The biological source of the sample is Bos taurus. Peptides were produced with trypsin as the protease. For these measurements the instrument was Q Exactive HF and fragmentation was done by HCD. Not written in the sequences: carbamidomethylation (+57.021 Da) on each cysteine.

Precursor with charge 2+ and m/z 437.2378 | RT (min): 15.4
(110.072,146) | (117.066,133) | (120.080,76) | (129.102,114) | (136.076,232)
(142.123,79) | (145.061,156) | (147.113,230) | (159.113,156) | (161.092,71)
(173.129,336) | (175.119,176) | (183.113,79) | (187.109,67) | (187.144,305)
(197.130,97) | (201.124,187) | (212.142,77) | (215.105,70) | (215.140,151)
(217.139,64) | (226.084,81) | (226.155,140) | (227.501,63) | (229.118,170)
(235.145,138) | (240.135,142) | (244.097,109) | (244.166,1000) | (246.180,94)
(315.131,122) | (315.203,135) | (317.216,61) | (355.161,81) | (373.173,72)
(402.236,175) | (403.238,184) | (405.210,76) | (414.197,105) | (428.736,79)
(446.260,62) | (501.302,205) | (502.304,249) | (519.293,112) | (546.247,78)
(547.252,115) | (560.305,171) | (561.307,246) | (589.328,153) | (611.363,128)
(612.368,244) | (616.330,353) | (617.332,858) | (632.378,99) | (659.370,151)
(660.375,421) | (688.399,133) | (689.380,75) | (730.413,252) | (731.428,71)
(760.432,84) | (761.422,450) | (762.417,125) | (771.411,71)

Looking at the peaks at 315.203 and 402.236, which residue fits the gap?
That is a gap of 87.033, so it matches serine (S) (residue mass 87.032).

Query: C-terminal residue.
Lysine, symbol K.

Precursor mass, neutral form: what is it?
First m/z − 1.00728, then × 2: 872.461 Da.

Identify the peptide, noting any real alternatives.
GSLDVSAPK (prob. 99%)

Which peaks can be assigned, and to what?
y2 (244.17), y6 (616.33), y1 (147.11), y5 (501.30), y4 (402.24), b2 (145.06), b3-H2O (240.14), y2-H2O (226.16), y3 (315.20), a2 (117.07), y1-H2O (129.10), b4-H2O (355.16), b4 (373.17)